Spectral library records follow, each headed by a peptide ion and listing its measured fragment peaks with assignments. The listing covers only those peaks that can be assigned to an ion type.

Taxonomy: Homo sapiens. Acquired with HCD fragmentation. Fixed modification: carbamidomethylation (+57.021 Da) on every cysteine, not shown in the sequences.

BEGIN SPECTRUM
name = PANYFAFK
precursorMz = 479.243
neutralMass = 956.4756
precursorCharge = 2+
120.081 / 100 [imm(F)] | 129.102 / 32 [y1-H2O+] | 130.086 / 51 [y1-NH3+] | 136.075 / 13 [imm(Y)] | 141.101 / 80 [a2+]
147.112 / 61 [y1+] | 169.096 / 44 [b2+] | 278.113 / 11 [internal NY] | 283.140 / 34 [b3+] | 294.180 / 36 [y2+]
365.216 / 19 [y3+] | 425.178 / 10 [internal NYF] | 496.219 / 13 [internal ANYF] | 512.280 / 14 [y4+] | 675.354 / 11 [y5+]
789.394 / 43 [y6+] | 860.429 / 42 [y7+]
END SPECTRUM
Confidence in the match: almost certain

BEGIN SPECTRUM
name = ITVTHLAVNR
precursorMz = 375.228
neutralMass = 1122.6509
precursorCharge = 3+
110.072 / 20 [imm(H)] | 173.130 / 100 [internal TV-CO] | 175.120 / 16 [y1+] | 187.145 / 16 [a2+] | 201.125 / 26 [internal TV]
211.120 / 4 [internal TH-CO] | 215.141 / 8 [b2+] | 223.156 / 6 [internal HL-CO] | 239.115 / 22 [internal TH] | 251.152 / 8 [internal HL]
272.138 / 6 [y2-NH3+] | 289.163 / 8 [y2+] | 320.173 / 5 [internal VTH-H2O] | 338.183 / 8 [internal VTH] | 352.200 / 8 [internal THL]
355.211 / 56 [y6++] | 388.232 / 13 [y3+] | 405.735 / 47 [y7++] | 439.233 / 5 [internal TVTH] | 455.271 / 13 [y8++]
459.270 / 68 [y4+] | 496.789 / 10 [y9-H2O++] | 505.794 / 38 [y9++] | 552.317 / 4 [b5+] | 572.355 / 83 [y5+]
709.415 / 31 [y6+] | 810.464 / 41 [y7+]
END SPECTRUM
Confidence in the match: almost certain